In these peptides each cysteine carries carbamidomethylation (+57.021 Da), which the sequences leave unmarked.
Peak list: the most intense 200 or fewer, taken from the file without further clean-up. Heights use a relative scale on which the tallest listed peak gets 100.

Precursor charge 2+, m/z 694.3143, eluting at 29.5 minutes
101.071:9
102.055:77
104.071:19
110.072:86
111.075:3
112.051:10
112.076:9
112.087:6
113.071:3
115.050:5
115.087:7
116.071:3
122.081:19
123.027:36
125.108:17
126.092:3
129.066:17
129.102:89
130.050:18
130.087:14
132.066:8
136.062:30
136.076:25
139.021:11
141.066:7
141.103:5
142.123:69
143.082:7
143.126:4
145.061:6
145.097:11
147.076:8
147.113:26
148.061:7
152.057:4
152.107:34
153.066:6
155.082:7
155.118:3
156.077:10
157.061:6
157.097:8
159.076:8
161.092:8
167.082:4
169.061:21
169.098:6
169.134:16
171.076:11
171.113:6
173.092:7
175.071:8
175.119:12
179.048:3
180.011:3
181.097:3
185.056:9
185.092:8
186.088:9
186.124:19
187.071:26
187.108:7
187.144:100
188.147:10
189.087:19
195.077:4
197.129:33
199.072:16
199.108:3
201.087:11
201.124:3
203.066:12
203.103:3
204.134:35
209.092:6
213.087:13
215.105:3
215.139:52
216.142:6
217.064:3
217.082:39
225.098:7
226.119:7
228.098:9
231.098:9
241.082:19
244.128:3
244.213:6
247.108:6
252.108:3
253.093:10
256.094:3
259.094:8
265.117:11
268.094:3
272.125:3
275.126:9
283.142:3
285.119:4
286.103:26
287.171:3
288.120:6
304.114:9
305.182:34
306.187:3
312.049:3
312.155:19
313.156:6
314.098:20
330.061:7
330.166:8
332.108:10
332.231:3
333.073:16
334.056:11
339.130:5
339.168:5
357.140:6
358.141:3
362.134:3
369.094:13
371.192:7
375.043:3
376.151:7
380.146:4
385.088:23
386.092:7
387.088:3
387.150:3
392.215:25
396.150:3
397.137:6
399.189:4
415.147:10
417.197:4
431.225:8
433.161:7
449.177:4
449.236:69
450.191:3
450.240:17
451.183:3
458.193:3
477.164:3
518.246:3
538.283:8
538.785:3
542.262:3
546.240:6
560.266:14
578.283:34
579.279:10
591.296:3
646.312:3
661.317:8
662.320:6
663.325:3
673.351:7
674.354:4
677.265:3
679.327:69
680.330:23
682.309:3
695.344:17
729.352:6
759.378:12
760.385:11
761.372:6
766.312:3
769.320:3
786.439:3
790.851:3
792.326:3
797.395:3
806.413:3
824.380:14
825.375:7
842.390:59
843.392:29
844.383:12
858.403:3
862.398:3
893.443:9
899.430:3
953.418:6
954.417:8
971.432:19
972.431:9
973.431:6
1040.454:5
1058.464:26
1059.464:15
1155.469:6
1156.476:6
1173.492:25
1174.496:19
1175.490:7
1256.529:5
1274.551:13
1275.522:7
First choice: LTDSEYTEGSTGK
Estimated confidence: 99%
Modifications: none | Molecular formula: C57H90N14O26 | Calculated monoisotopic mass: 1386.6151 Da | Bond coverage: 12 of 12 | From protein: Transient receptor potential cation channel subfamily V member 2 (TRPV2, Q9Y5S1) | Precursor neutral mass: 1386.614 Da | Residues the ladder does not order: none
Fragment matches:
- a2, 187.144
- y1-H2O, 129.102
- immonium E, 102.055
- y5, 449.236
- y7, 679.327
- y8, 842.390
- b2, 215.139
- y2, 204.134
- y6, 578.283
- y3, 305.182
- b2-H2O, 197.129
- y8 13C, 843.392
- internal-TDS-H2O, 286.103
- y10, 1058.464
- y1, 147.113
- immonium Y, 136.076
- y11, 1173.492
- y4, 392.215
- y7 13C, 680.330
- internal-DSE-H2O, 314.098
- y9, 971.432
- y11 13C, 1174.496
- y2-H2O, 186.124
- b3-H2O, 312.155
- y5 13C, 450.240
- y10 13C, 1059.464
- y6-H2O, 560.266
- y1-NH3, 130.087
- y8-H2O, 824.380
- y12, 1274.551
- a2 13C, 188.147
- internal-DSE, 332.108
- y9 13C, 972.431
- internal-TDS, 304.114
- y7-H2O, 661.317
- y5-H2O, 431.225
- b3, 330.166
- y2-NH3, 187.108
- y11 13C2, 1175.490
- b3-H2O 13C, 313.156
- y9-H2O, 953.418
- b2 13C, 216.142
- y7-H2O 13C, 662.320
- b5, 546.240
- internal-TEG, 288.120
- y9 13C2, 973.431
- y10-H2O, 1040.454
- y12-H2O, 1256.529
- b4, 417.197
- b4-H2O, 399.189
- internal-SEY, 380.146
- y7-H2O 13C2, 663.325
- y3 13C, 306.187
- internal-SEY-H2O, 362.134
- a5, 518.246
- y3-H2O, 287.171
- internal-YTEG, 451.183

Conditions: The sample under study is from Homo sapiens. Experimental condition: material: primary macrophages; treatment: uninfected; time: 6 h; extract: phosphopeptide enrichment (iron affinity); method: Q Exactive positive DDA top10 HCD, 110 min gradient. Spectra were acquired by HCD fragmentation.